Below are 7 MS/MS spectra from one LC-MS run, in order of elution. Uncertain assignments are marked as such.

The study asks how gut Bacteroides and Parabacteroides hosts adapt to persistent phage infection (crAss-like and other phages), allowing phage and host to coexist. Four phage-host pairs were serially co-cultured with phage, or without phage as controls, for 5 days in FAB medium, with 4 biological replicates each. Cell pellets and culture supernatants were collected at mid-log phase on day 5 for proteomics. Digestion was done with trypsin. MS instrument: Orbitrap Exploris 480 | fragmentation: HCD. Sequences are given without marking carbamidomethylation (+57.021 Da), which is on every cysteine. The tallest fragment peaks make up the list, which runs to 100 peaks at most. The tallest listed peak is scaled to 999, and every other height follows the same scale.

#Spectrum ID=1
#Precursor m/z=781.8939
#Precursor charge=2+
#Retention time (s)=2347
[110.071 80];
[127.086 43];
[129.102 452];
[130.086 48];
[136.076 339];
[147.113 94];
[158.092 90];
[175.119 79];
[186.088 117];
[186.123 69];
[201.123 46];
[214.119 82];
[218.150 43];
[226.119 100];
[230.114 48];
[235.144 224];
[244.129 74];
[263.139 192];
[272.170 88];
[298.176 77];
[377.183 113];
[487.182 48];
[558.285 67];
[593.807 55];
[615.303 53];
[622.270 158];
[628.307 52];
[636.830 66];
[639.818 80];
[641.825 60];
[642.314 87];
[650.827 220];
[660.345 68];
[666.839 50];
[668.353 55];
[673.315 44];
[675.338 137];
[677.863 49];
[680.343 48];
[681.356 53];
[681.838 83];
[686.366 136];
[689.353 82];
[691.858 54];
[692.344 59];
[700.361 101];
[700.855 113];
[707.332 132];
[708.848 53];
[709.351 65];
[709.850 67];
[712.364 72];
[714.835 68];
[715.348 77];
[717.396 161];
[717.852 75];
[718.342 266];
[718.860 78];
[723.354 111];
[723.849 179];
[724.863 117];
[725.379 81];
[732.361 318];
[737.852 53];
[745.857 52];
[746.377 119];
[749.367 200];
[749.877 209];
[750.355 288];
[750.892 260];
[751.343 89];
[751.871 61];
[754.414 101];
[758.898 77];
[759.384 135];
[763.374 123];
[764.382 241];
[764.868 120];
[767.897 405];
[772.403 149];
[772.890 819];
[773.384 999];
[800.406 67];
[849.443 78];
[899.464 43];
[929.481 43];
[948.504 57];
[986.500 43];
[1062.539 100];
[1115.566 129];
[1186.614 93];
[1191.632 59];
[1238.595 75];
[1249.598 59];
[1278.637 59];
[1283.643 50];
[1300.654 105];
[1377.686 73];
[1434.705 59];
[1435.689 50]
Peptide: KGDTVYVNAGED[Dehydrated]KGK
Estimated probability: 0.35
Lower-ranked matches: KGDTVYVNAGE[Dehydrated]DKGK, probability 0.20
Too few site-determining ions to place the modification firmly.
Annotated peaks, taking the likeliest candidate: 129.102 y1-H2O, 130.086 y1-NH3, 136.076 imm(Y), 147.113 y1, 186.123 b2, 377.183 YVN internal, 558.285 y5, 615.303 y6, 668.353 y7-H2O, 680.343 b13++, 689.353 y13++, 708.848 b14++, 709.351 y14-NH3++, 709.850 y14-NH3++ isotope, 717.852 y14++, 746.377 b7-NH3, 772.890 prec-H2O++, 773.384 prec-NH3++, 800.406 y8, 899.464 y9, 948.504 b9, 1062.539 y10, 1377.686 y13, 1434.705 y14

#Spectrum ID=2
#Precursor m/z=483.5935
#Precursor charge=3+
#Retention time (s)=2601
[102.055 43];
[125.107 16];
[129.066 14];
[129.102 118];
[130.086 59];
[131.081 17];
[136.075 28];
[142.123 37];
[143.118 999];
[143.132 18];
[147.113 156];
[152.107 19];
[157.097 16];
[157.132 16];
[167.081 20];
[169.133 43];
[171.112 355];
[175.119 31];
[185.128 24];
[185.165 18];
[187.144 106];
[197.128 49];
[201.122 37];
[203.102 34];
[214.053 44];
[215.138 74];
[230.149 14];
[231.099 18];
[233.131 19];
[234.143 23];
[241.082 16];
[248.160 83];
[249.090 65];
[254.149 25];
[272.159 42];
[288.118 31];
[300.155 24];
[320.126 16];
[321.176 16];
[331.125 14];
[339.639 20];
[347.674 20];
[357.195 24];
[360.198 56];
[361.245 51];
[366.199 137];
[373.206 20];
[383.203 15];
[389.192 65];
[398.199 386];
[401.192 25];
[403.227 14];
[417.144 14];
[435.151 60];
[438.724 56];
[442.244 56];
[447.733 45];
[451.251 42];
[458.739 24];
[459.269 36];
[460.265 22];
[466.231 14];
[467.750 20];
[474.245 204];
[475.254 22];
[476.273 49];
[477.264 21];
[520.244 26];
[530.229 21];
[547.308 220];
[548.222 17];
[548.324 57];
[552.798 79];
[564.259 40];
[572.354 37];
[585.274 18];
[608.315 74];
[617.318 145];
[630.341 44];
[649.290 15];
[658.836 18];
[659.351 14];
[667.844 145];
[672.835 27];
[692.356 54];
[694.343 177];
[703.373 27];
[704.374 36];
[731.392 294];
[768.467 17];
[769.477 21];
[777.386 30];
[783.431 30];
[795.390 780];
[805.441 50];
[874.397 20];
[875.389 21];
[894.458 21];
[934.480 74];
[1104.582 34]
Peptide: LTEGIELKNESSK picked at isotope +1
Estimated probability: 0.99
Annotated peaks: 102.055 imm(E), 129.102 y1-H2O, 130.086 y1-NH3, 147.113 y1, 187.144 a2, 197.128 b2-H2O, 215.138 b2, 234.143 y2, 321.176 y3, 403.227 y7++, 458.739 y8-H2O++, 467.750 y8++, 552.798 y10++, 564.259 y5, 608.315 y11-H2O++, 617.318 y11++, 658.836 y12-H2O++, 667.844 y12++, 692.356 y6, 805.441 y7, 934.480 y8, 1104.582 y10

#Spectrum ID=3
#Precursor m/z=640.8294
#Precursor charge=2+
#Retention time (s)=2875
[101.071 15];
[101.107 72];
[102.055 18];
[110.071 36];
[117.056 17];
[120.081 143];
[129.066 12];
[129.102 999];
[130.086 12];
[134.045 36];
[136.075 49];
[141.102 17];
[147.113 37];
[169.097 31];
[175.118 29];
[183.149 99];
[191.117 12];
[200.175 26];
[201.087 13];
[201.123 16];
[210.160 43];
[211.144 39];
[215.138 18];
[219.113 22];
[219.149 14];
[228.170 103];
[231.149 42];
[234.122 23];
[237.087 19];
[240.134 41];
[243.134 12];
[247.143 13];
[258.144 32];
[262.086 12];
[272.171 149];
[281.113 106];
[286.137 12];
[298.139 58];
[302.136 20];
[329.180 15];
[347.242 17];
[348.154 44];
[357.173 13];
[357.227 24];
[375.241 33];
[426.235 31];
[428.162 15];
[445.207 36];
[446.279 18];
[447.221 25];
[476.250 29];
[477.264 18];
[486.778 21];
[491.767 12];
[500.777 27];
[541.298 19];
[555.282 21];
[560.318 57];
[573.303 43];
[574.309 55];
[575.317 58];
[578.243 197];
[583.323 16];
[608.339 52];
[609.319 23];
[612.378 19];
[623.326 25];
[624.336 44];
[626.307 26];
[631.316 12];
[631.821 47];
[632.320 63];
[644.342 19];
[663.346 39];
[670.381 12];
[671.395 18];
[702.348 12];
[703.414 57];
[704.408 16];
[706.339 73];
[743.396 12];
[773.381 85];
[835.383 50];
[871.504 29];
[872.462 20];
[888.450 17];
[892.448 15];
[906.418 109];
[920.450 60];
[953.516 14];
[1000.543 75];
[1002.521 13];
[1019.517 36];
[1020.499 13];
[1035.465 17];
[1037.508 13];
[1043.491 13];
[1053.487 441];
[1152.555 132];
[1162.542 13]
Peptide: KVFAEKPAEFD
Estimated probability: 0.99
Annotated peaks: 101.107 a1, 102.055 imm(E), 120.081 imm(F), 134.045 y1, 141.102 PA-CO internal, 169.097 PA internal, 191.117 FA-CO internal, 200.175 a2, 201.087 AE internal, 210.160 b2-H2O, 211.144 b2-NH3, 219.113 FA internal, 219.149 VF-CO internal, 228.170 b2, 240.134 EK-H2O internal, 247.143 VF internal, 258.144 EK internal, 281.113 y2, 298.139 PAE internal, 329.180 AEK internal, 347.242 a3, 348.154 FAE internal, 357.227 b3-H2O, 375.241 b3, 426.235 AEKP internal, 445.207 PAEF internal, 446.279 b4, 447.221 VFAE internal, 476.250 FAEK internal, 491.767 b9-H2O++, 500.777 b9++, 574.309 b10++, 575.317 b5, 578.243 y5, 631.821 prec-H2O++, 632.320 prec-NH3++, 703.414 b6, 706.339 y6, 835.383 y7, 871.504 b8, 906.418 y8, 1000.543 b9, 1053.487 y9, 1152.555 y10

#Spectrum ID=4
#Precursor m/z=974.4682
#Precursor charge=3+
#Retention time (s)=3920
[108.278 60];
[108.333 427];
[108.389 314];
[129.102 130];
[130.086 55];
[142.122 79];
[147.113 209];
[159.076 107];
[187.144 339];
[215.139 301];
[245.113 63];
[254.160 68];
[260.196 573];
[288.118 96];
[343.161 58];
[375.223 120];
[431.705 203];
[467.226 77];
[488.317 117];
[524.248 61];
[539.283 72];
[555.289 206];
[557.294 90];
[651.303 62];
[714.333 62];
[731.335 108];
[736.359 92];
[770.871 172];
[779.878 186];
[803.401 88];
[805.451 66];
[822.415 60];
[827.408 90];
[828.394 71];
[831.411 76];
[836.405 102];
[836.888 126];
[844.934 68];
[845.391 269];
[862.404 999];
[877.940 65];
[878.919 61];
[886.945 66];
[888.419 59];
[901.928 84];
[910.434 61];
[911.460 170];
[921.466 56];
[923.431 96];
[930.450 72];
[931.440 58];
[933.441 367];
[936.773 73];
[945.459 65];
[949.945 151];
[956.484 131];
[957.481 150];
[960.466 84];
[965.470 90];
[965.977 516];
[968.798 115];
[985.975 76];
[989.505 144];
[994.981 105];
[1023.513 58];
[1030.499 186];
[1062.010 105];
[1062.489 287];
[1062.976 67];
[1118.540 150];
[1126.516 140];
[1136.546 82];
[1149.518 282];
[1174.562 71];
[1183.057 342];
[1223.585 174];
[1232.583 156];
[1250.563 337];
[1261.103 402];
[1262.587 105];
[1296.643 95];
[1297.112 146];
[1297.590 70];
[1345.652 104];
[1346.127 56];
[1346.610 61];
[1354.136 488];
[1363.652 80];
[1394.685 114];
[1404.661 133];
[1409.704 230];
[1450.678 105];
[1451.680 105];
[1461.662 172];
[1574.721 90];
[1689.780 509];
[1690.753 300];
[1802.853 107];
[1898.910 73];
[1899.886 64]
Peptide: ITN[Deamidated]AGVLESHPHDVSITSEAPNYSRPE
Estimated probability: 0.70
Annotated peaks: 187.144 a2, 215.139 b2, 245.113 y2, 254.160 RP internal, 288.118 TN[Deamidated]A internal, 343.161 N[Deamidated]AGV internal, 431.705 y7++, 467.226 y8++, 539.283 b6-H2O, 557.294 b6, 651.303 y5, 736.359 b14++, 770.871 b15-H2O++, 779.878 b15++, 827.408 b16-H2O++, 862.404 y7, 877.940 b17-H2O++, 886.945 b17++, 930.450 b18++, 933.441 y8, 936.773 y26+++, 949.945 y17++, 968.798 prec-NH3+++, 985.975 b19-H2O++, 994.981 b19++, 1023.513 b10, 1030.499 b20++, 1062.489 y9, 1126.516 y20++, 1149.518 y10, 1183.057 y21++, 1223.585 y22-H2O++, 1232.583 y22++, 1250.563 y11, 1261.103 b24++, 1345.652 y12-H2O, 1346.610 y12-NH3, 1354.136 y25++, 1363.652 y12, 1404.661 y26++, 1450.678 y13, 1451.680 y13 isotope

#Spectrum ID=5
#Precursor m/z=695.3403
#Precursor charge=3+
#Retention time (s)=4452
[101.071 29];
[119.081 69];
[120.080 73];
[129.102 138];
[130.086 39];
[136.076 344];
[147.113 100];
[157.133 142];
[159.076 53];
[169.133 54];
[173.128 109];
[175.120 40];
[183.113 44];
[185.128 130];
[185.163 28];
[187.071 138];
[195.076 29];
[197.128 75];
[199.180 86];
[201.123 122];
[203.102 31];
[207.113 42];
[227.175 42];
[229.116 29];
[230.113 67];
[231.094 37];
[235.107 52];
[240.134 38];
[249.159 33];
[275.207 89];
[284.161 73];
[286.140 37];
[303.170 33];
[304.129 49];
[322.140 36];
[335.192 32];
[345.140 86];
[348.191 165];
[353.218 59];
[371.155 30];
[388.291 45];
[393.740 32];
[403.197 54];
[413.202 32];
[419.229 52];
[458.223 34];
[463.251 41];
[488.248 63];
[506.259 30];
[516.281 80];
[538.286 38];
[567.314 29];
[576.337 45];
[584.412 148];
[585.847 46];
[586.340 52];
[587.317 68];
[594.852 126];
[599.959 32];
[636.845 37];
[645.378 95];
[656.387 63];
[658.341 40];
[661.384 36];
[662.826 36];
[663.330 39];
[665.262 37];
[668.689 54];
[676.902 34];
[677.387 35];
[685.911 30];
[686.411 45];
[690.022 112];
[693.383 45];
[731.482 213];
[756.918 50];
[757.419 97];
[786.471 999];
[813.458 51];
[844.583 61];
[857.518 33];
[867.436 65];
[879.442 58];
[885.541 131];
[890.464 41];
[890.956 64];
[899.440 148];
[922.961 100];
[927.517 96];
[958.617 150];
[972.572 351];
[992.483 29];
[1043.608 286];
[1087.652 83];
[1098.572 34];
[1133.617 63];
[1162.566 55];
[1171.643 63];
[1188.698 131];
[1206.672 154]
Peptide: DAVPGTDFM[Oxidation]PLQVEYKEK picked at isotope +1
Estimated probability: 0.25
Lower-ranked matches: DAVP[Oxidation]GTDFMPLQVEYKEK picked at isotope +1, probability 0.10
Too few site-determining ions to place the modification firmly.
Annotated peaks, taking the likeliest candidate: 101.071 imm(Q), 120.080 imm(F), 129.102 y1-H2O, 130.086 y1-NH3, 136.076 imm(Y), 147.113 y1, 159.076 a2, 187.071 b2, 284.161 y4++, 286.140 b3, 567.314 y4, 599.959 y15+++, 867.436 y15-CH4SO++, 899.440 y15++, 1133.617 y9

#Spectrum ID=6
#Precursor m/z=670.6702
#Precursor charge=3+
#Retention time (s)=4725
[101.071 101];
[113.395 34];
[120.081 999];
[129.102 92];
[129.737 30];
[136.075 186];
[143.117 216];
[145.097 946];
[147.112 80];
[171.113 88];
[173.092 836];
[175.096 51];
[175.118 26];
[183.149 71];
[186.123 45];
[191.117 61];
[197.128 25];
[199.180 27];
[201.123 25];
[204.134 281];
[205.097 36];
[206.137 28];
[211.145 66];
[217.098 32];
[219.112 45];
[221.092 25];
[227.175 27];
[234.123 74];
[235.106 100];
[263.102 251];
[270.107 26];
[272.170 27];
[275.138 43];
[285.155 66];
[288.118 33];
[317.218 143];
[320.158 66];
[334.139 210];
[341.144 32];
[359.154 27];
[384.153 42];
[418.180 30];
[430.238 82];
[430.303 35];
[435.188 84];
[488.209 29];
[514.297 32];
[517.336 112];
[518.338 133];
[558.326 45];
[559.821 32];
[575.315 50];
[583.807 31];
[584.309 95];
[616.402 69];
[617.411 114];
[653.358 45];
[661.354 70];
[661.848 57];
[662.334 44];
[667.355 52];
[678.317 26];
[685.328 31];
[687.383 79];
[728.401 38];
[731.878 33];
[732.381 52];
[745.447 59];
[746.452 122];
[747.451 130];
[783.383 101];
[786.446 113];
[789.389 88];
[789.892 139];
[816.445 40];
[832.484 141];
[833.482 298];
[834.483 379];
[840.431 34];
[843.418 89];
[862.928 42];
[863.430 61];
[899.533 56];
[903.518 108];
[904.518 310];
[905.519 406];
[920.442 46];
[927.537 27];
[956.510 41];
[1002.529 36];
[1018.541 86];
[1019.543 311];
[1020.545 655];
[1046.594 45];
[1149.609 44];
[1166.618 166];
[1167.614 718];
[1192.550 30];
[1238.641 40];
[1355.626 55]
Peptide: GLNFDETDAFIVEKPTGR picked at isotope +1
Estimated probability: 0.98
Annotated peaks: 120.081 imm(F), 143.117 a2, 171.113 b2, 175.118 y1, 285.155 b3, 430.238 y4, 558.326 y5, 667.355 y12++, 687.383 y6, 731.878 y13++, 732.381 y13++ isotope, 786.446 y7, 789.389 y14++, 789.892 y14++ isotope, 862.928 y15++, 863.430 y15++ isotope, 899.533 y8, 1046.594 y9

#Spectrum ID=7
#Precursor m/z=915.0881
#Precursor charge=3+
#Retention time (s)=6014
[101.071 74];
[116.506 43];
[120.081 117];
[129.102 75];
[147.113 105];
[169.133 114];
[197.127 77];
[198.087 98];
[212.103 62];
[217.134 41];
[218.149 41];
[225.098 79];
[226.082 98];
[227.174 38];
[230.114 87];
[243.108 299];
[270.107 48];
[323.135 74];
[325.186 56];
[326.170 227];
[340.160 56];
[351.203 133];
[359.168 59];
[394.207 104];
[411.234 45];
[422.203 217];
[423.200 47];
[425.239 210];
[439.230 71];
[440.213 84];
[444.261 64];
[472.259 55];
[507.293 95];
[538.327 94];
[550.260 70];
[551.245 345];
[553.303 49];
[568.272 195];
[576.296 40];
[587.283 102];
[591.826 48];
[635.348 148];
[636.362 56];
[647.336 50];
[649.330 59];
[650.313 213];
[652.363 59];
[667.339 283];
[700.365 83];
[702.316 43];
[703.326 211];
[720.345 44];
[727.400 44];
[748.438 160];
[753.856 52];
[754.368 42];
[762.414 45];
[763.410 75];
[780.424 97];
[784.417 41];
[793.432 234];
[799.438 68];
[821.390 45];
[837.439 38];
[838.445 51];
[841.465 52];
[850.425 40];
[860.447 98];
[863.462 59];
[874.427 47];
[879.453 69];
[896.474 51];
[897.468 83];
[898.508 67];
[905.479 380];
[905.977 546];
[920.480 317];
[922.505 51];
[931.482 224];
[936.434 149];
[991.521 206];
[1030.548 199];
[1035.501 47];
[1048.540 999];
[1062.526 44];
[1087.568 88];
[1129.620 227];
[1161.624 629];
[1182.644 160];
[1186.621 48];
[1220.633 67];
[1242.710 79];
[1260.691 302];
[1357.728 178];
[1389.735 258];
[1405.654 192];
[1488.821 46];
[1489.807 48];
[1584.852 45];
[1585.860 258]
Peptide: ADFDGTITAICATPGDTVSEDDVLMK picked at isotope +1
Estimated probability: 0.60
Annotated peaks: 120.081 imm(F), 129.102 y1-H2O, 147.113 y1, 702.316 b7-H2O, 703.326 y13++, 753.856 y14++, 936.434 y8, 1035.501 y9, 1405.654 y13